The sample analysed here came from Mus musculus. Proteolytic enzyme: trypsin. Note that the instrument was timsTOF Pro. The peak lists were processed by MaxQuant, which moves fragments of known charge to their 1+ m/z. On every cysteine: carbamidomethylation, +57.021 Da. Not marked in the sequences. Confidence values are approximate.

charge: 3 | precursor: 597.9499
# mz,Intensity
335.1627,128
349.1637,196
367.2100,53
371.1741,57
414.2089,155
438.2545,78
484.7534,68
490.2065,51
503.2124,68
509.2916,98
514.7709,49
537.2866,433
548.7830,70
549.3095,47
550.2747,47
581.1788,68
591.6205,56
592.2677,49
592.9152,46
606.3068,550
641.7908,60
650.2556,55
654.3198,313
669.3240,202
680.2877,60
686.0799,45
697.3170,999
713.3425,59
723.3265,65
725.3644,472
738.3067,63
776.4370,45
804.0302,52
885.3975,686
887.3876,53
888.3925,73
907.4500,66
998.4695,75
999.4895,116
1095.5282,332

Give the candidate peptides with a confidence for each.
RHTAACPLCAFCSLK
Certainty: confident

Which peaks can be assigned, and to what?
y5 654.3198 | y6 725.3644 | y7 885.3975 | y8 998.4695 | y9 1095.5282 | b5 537.2866 | b6 697.3170 | b6^2+ 349.1637 | b8 907.4500 | b12^2+ 723.3265 | b6-NH3 680.2877 | a5 509.2916 | a6 669.3240 | precursor-NH3^3+ 592.2677 | int CPL 371.1741

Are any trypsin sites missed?
Count: 1. Location: after R1.

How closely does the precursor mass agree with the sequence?
Using the theoretical m/z of 597.9532, one obtains an error of -5.6 ppm.

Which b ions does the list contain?
b5, b6, b8 and b12.